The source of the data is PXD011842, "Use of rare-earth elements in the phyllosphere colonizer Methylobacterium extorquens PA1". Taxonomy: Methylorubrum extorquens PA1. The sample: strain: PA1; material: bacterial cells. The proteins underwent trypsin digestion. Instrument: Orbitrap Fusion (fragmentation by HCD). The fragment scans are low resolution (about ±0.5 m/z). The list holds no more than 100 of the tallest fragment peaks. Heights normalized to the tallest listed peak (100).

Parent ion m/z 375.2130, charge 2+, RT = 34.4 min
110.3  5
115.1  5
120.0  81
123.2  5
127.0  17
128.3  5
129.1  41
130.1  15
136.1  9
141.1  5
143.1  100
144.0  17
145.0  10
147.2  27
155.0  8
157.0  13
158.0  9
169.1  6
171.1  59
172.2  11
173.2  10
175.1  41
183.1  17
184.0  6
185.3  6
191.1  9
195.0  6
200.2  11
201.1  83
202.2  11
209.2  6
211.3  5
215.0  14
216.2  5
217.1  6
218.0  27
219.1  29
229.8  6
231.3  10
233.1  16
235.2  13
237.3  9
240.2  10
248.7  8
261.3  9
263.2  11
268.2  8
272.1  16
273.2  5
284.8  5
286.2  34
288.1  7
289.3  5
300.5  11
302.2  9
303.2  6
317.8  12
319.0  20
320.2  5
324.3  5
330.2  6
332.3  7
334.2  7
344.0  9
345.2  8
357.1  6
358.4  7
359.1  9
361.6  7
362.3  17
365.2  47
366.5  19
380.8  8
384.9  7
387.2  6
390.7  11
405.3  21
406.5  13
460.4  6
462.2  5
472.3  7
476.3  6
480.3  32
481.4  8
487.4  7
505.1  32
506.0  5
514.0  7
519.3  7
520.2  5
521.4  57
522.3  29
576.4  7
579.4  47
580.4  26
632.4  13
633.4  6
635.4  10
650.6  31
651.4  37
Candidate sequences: {"VAVDFAK": 0.99}
Modified residues: none | Chemical formula: C35H56N8O10 | Monoisotopic mass: 748.4119 Da | Share of listed intensity explained: 31% | Bonds covered: 5 of 6 | Source protein: Large ribosomal subunit protein uL10 (rplJ, A9W8N6) | Organism: Methylorubrum extorquens | Measured neutral mass: 748.411 Da | Order taken from the database: F5-A6
Peaks accounted for:
ion	m/z
a2	143.1
immonium F	120.0
b2	171.1
y5	579.4
y3	365.2
y1-H2O	129.1
y4	480.3
y6	650.6
y1	147.2
y6-H2O	632.4
y2-H2O	200.2
y4 M+1	481.4